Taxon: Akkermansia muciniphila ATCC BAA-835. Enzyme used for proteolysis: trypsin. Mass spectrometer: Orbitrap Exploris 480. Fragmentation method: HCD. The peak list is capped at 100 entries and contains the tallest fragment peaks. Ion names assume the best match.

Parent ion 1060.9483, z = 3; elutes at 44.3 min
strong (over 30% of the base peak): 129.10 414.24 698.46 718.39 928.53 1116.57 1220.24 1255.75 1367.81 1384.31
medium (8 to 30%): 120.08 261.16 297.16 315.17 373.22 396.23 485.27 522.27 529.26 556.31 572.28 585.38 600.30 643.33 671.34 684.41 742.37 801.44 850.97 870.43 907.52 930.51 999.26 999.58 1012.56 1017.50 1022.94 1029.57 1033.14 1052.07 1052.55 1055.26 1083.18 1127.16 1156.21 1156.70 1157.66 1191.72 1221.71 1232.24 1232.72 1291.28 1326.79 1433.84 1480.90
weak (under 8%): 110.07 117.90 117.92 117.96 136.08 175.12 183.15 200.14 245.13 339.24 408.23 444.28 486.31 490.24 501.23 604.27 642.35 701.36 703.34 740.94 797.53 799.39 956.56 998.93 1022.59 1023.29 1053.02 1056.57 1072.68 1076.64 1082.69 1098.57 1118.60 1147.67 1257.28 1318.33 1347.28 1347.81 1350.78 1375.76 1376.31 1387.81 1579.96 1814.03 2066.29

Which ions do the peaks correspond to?
261.16 [y2 +NK]; 408.23 [y3 +F]; 522.27 [y4 +N]; 718.39 [y6 +PV]; 928.53 [y8 +PI]; 1029.57 [y9 +T]; 1157.66 [y10 +K]; 1367.81 [y12 +PL]; 684.41 [y12(2+)]; 1480.90 [y13 +L]; 740.94 [y13(2+)]; 1579.96 [y14 +V]; 1033.14 [y18(2+)]; 1156.21 [y20(2+) +FV]; 1191.72 [y21(2+) +A]; 1220.24 [y22(2+) +G]; 1255.75 [y23(2+) +A]; 1291.28 [y24(2+) +A]; 1326.79 [y25(2+) +A]; 1384.31 [y26(2+) +D]; 1433.84 [y27(2+) +V]; 998.93 [y28(3+) +K]; 315.17 [b3 +DAK]; 414.24 [b4 +V]; 529.26 [b5 +D]; 600.30 [b6 +A]; 671.34 [b7 +A]; 742.37 [b8 +A]; 799.39 [b9 +G]; 870.43 [b10 +A]; 1017.50 [b11 +F]; 1116.57 [b12 +V]; 801.44 [b16(2+)]; 850.97 [b17(2+) +V]; 1814.03 [b18 +L]; 907.52 [b18(2+)]; 1076.64 [b21(2+) +PLK]; 1127.16 [b22(2+) +T]; 1232.24 [b24(2+) +PI]; 129.10 [y1-H2O]; 701.36 [y6-NH3]; 1012.56 [y9-NH3]; 1350.78 [y12-NH3]; 297.16 [b3-H2O]; 396.23 [b4-H2O]; 1098.57 [b12-H2O]; 1055.26 [prec-NH3(3+)]; 200.14 [internal-AK]; 245.13 [internal-PF]; 339.24 [internal-PLK]; 373.22 [internal-PFK]; 585.38 [internal-PFKLV]; 698.46 [internal-PFKLVL]; 120.08 [Imm-F]; 1156.70 [y20(2+) 13C]

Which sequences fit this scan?
DAKVDAAAGAFVPFKLVLPLKTPIPVNFNK
Confidence in the match: almost certain